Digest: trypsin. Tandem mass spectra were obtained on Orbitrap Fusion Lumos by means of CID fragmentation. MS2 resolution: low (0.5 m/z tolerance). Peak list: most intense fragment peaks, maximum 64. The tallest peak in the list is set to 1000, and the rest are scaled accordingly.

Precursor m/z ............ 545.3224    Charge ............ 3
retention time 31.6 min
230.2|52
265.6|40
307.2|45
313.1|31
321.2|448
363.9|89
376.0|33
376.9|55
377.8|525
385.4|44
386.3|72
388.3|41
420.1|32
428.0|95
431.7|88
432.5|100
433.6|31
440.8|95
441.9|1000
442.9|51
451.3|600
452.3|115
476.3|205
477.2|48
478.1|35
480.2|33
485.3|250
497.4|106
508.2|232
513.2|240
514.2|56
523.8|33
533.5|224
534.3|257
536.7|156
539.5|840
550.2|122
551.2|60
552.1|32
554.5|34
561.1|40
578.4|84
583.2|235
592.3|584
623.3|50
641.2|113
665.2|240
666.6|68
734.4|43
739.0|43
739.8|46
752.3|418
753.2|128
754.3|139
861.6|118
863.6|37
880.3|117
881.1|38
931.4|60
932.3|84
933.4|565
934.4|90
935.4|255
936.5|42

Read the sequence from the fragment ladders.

The neutral mass is 1632.945 Da for the 3+ precursor at m/z 545.3224.

For the y series, read from the C-terminus and start from water plus a proton (19.018):
y1 451.3: +432.3 = K(+304.21)
y2 550.2: +98.9 = V
y3 665.2: +115.0 = D
y4 752.3: +87.1 = S
y5 880.3: +128.0 = Q
Subtract the last y ion from the whole peptide (MH+): 753.7 = a gap, not read here

The b ladder begins at 1.007 (a proton) and is read from the N-terminus:
b1 376.0: +375.0 = A with the terminal +304.21
b2 513.2: +137.2 = H
b3 641.2: +128.0 = Q
b4 754.3: +113.1 = L/I

(+304.21)-AHQLQSDVK(+304.21) matches; calculated mass 1632.944 Da. Caveat: nothing in these steps tells L from I.

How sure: almost certain
Identified fragments:
* 451.3 = y1
* 550.2 = y2
* 665.2 = y3
* 752.3 = y4
* 880.3 = y5
* 440.8 = y5(2+)
* 497.4 = y6(2+)
* 561.1 = y7(2+)
* 376.0 = b1
* 513.2 = b2
* 641.2 = b3
* 321.2 = b3(2+)
* 754.3 = b4
* 377.8 = b4(2+)
* 441.9 = b5(2+)
* 485.3 = b6(2+)
* 592.3 = b8(2+)
* 431.7 = y5-H2O(2+)
* 476.3 = b6-H2O(2+)
* 583.2 = b8-H2O(2+)
* 539.5 = p-H2O(3+)
* 452.3 = y1 isotope
* 514.2 = b2 isotope
* 753.2 = y4 isotope
* 881.1 = y5 isotope